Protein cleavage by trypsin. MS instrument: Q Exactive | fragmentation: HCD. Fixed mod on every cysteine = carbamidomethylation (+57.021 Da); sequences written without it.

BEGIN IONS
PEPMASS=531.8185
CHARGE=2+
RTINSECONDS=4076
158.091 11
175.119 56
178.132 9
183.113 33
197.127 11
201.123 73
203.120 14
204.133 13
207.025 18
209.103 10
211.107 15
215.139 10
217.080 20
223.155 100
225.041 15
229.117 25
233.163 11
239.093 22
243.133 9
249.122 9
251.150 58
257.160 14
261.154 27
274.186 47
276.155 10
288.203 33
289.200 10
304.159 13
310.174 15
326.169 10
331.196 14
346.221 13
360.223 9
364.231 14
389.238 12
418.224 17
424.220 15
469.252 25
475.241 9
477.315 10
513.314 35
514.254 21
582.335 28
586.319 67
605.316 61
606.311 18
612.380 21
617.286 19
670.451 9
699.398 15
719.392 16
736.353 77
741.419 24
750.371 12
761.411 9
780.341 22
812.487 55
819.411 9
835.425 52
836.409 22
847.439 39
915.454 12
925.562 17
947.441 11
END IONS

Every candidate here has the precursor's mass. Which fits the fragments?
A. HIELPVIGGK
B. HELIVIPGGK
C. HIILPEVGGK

Final answer: C, HIILPEVGGK. Match counts for b and y ions: 5 for A, 3 for B and 10 for C.

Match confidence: high, 99%
Ion assignments: y2 at 204.133, a2 at 223.155, b2 at 251.150, y3 at 261.154, int PEV at 326.169, b3-H2O at 346.221, y4 at 360.223, b3 at 364.231, b4 at 477.315, y6 at 586.319, y7 at 699.398, y8 at 812.487, y9 at 925.562